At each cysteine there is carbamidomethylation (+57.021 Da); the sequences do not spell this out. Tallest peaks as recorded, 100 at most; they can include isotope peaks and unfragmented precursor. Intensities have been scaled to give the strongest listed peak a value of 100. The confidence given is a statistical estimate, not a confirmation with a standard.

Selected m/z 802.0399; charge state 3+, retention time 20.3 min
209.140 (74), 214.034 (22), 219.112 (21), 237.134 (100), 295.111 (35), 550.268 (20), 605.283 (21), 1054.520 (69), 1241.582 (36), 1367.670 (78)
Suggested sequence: YMVHGTSHHLGIDVHDCAQAR
Probability: 0.60
Observed mass: 2403.098 Da
Explained peaks: b2 (295.11), y5 (605.28), y11 (1241.58)

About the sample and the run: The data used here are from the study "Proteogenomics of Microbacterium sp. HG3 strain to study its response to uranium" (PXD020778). The biological source of the sample is Microbacterium sp. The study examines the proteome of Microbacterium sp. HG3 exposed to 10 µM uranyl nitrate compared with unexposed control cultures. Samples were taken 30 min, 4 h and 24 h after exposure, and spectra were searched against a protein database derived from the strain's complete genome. Conditions of this sample: strain: HG3. enzyme=trypsin. MS instrument: Q Exactive HF.